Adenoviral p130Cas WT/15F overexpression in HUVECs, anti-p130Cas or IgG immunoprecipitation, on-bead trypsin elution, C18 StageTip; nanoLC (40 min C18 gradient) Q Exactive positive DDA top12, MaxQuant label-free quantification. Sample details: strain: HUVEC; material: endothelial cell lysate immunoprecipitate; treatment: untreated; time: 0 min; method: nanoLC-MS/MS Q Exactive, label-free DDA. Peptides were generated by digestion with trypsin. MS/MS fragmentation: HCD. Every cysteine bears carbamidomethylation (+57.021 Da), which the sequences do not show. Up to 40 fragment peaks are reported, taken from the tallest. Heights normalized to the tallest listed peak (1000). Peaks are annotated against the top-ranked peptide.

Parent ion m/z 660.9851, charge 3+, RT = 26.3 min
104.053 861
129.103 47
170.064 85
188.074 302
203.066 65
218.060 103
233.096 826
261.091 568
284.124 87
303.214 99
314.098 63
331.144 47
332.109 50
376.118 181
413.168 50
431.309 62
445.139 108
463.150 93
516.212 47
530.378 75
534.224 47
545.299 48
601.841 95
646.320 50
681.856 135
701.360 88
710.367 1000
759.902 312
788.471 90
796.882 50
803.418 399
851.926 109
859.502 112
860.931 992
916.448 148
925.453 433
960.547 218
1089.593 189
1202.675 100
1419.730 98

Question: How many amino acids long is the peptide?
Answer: 17 residues long.

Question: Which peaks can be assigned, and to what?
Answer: y2 +RK at 303.214, y3 +K at 431.309, y4 +V at 530.378, y7 +AEE at 859.502, y8 +T at 960.547, y9 +E at 1089.593, y9²⁺ at 545.299, y10 +L at 1202.675, y10²⁺ at 601.841, y11²⁺ +C at 681.856, y12 +G at 1419.730, y12²⁺ at 710.367, y13²⁺ +V at 759.902, y14²⁺ +S at 803.418, y15²⁺ +D at 860.931, y16²⁺ +E at 925.453, b2 +ME at 261.091, b3 +D at 376.118, b4 +S at 463.150, y1-H2O at 129.103, y12-H2O²⁺ at 701.360, y15-H2O²⁺ at 851.926, y16-H2O²⁺ at 916.448, b4-H2O at 445.139, a2 at 233.096, int DS at 203.066, int GC at 218.060, int EDS-H2O at 314.098, int GCL at 331.144, int EDS at 332.109, imm. M at 104.053

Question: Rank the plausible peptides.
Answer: MEDSVGCLETAEEVKRK
Probability correct: 99%
Alternatives: none

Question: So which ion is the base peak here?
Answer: It is y12²⁺ at m/z 710.367: the last 12 residues (GCLETAEEVKRK), charge 2+.

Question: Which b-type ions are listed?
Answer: b2, b3 and b4.

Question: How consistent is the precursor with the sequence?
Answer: We calculate m/z 660.9837, so the error is +2.1 ppm.